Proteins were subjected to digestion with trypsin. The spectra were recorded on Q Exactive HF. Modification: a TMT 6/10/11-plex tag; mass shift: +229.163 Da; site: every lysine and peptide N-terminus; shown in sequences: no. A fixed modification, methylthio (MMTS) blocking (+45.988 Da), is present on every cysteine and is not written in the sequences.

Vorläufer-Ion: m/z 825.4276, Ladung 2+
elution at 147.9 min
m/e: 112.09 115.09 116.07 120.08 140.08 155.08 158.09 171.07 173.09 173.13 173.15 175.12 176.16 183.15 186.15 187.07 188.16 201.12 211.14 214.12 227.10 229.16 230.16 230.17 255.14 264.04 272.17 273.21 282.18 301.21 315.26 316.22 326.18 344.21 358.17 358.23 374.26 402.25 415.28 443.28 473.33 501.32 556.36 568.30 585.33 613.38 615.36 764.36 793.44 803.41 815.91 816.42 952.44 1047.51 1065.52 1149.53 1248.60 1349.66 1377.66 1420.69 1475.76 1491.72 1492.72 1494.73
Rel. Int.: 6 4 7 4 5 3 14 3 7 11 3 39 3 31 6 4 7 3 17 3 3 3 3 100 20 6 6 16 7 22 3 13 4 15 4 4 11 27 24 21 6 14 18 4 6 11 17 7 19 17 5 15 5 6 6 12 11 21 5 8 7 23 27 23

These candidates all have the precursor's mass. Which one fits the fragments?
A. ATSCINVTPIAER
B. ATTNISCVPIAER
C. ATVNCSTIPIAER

Choice C, ATVNCSTIPIAER.

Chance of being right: 99%
What each peak is: imm R-NH3 (112.09) | y1-NH3 (158.09) | y1 (175.12) | intact tag (230.17) | a1 (273.21) | internal-PIA (282.18) | b1 (301.21) | y3-NH3 (358.17) | a2 (374.26) | b2 (402.25) | a3 (473.33) | b3 (501.32) | y5-NH3 (568.30) | y5 (585.33) | b4 (615.36) | b5 (764.36) | prec-H2O++ (816.42) | b7 (952.44) | b8-H2O (1047.51) | b8 (1065.52) | y10 (1149.53) | y11 (1248.60) | y12 (1349.66)